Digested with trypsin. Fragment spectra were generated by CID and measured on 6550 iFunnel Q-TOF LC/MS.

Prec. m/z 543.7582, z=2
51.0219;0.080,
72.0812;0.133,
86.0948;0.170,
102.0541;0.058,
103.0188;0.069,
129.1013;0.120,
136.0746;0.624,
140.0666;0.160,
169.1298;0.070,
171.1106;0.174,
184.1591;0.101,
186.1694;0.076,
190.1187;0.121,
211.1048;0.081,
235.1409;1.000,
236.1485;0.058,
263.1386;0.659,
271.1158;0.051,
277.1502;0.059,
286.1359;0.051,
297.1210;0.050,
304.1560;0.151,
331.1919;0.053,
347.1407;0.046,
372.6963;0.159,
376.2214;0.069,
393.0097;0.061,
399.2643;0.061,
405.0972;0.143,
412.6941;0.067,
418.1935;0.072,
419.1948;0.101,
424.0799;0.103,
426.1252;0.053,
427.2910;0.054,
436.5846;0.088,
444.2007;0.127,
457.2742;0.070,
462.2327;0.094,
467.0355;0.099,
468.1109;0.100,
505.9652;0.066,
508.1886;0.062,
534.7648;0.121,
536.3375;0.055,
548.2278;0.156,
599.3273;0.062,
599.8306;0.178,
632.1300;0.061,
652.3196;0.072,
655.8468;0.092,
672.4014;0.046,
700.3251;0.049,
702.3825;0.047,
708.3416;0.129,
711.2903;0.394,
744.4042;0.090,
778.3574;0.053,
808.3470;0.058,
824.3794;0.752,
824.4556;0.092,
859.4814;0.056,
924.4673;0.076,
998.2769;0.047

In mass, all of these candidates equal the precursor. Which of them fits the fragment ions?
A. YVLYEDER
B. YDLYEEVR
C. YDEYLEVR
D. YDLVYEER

Best fit: A

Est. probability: 99%
Peaks accounted for: 235.14: a2, 824.38: y6, 263.14: b2, 136.07: immonium Y, 711.29: y5, 86.09: immonium L/I, 548.23: y4, 304.16: y2, 72.08: immonium V, 419.19: y3, 462.23: y7++, 376.22: b3, 412.69: y6++, 102.05: immonium E, 347.14: y5-H2O++